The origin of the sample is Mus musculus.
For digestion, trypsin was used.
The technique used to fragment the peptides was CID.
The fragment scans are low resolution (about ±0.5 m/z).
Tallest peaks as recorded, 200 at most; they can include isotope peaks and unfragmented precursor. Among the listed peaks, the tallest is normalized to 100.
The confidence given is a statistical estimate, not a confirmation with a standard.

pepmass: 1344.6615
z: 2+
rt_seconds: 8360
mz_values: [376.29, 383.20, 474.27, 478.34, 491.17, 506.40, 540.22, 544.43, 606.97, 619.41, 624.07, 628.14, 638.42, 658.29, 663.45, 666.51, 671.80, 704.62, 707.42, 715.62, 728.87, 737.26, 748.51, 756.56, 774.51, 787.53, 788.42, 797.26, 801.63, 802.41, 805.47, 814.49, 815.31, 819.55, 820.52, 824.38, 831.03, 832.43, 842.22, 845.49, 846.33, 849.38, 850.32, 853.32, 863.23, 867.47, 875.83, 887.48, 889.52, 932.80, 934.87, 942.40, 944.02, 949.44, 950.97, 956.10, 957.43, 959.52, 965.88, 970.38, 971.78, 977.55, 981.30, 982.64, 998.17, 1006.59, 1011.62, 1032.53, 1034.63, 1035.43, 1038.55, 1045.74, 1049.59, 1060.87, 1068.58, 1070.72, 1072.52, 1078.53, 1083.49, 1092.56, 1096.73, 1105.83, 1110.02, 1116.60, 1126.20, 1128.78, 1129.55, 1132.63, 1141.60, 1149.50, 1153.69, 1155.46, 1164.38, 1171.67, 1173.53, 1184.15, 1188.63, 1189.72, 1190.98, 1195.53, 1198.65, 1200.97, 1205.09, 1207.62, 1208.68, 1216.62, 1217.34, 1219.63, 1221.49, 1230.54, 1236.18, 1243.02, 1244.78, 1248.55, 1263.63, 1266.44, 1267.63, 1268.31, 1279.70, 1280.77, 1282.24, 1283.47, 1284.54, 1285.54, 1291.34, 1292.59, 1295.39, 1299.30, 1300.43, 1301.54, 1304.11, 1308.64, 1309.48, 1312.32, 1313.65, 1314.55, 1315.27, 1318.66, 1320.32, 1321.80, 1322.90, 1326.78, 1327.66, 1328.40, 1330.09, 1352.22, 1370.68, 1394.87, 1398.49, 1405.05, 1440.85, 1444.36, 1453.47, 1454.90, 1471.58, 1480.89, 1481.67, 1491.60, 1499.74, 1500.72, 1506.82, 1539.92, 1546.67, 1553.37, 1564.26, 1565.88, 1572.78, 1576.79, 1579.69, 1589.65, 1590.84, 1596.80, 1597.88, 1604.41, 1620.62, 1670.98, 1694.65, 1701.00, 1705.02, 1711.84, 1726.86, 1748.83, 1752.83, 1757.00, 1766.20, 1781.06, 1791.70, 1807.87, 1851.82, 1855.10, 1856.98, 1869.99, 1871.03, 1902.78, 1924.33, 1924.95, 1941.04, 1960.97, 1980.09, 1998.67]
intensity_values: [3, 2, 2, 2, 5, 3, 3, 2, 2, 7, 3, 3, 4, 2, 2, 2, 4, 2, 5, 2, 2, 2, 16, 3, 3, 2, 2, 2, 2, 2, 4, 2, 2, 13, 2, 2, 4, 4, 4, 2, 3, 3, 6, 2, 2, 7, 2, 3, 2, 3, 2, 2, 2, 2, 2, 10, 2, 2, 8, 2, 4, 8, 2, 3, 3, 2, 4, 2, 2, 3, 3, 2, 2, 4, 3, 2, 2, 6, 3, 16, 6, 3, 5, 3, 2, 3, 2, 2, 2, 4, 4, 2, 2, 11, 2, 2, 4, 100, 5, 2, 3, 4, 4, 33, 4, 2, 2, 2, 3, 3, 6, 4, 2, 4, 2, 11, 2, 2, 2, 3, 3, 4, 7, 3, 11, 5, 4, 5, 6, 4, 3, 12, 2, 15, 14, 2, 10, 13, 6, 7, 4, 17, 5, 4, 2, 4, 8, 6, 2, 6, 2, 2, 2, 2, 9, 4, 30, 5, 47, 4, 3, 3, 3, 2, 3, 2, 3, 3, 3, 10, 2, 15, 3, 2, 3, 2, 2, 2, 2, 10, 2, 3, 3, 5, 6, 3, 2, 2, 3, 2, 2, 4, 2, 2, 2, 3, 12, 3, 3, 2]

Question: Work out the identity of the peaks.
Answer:
376.29: y1
819.55: y5
1189.72: y8
1318.66: y9
1711.84: y12
1941.04: y14
506.40: b2
748.51: b4
977.55: b6
1207.62: b8
1370.68: b9
1499.74: b10
1869.99: b13
1171.67: y8-H2O
959.52: b6-H2O
1851.82: b13-H2O
478.34: a2
1092.56: b7 or y7
1481.67: b10-H2O or y10
1596.80: y11 or b11
820.52: y5 M+1
1208.68: b8 M+1
1500.72: b10 M+1
1871.03: b13 M+1

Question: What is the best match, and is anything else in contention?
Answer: (tmt)-EFLETQDDYEPSWSLQDK(tmt), 0.99

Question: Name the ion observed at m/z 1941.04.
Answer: m/z: 1941.04 | Ion: y14 | Description: the last 14 residues (TQDDYEPSWSLQDK), charge 1+